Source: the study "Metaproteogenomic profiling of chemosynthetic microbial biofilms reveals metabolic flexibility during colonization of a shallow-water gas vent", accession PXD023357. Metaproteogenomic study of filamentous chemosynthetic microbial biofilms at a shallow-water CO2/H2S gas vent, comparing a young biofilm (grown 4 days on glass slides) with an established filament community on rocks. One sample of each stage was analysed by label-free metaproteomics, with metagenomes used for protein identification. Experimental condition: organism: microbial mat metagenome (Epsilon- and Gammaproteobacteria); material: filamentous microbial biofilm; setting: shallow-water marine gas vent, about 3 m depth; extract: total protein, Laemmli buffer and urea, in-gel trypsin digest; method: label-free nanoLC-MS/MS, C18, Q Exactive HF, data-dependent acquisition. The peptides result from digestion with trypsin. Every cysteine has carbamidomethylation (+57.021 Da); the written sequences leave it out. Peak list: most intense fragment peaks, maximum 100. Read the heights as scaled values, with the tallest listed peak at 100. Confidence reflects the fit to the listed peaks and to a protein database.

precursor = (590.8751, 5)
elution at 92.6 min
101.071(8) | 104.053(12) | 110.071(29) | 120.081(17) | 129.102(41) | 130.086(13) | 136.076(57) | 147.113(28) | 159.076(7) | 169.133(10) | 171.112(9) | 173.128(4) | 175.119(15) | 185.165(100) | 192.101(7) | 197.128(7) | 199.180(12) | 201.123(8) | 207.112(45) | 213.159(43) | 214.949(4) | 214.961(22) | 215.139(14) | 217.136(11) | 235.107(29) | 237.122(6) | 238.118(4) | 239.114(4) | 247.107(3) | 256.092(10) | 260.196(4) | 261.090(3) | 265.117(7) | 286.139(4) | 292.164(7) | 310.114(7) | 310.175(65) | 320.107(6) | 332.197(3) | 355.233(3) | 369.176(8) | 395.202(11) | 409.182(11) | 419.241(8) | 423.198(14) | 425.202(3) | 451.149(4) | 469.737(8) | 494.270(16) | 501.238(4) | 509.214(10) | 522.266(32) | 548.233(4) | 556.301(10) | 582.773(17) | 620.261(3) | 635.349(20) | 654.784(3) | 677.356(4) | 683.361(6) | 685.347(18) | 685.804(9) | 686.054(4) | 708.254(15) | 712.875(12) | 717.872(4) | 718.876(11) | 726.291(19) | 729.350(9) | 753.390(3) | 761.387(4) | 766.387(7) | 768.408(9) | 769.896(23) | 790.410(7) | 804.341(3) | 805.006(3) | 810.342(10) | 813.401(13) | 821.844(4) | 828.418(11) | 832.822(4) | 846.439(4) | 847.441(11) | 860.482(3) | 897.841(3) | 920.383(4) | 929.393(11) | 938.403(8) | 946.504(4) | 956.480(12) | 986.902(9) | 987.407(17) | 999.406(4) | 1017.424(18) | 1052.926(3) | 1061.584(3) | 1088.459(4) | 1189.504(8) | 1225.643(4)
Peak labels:
| m/z | ion |
|---|---|
| 185.165 | a2 |
| 310.175 | y2 |
| 136.076 | imm(Y) |
| 213.159 | b2 |
| 129.102 | y1-H2O |
| 110.071 | imm(H) |
| 147.113 | y1 |
| 635.349 | b6 |
| 726.291 | y6 |
| 1017.424 | y9 |
| 987.407 | y19²⁺+i |
| 423.198 | int. LGDH |
| 130.086 | y1-NH3 |
| 104.053 | imm(M) |
| 409.182 | int. GDHV |
| 929.393 | y18²⁺ |
| 509.214 | y9²⁺ |
| 986.902 | y19²⁺ |
| 1189.504 | y11 |
| 292.164 | y2-H2O |
| 310.114 | int. GDH |
| 1088.459 | y10 |
| 821.844 | y15²⁺ |
| 999.406 | y9-H2O |
| 286.139 | int. LGD |
| 548.233 | y15³⁺ |
| 654.784 | y12-H2O²⁺ |
| 425.202 | y3 |
Shortlist: {"IVLGDHVLMDGGTGCVHTAPGHGEDDYK": 0.90}
PTMs: only the fixed ones | Calculated monoisotopic mass: 2949.3385 Da | Error: +0.2 ppm | Matched intensity: 46% | Backbone bonds with an ion: 12 of 27 | Observed mass: 2949.339 Da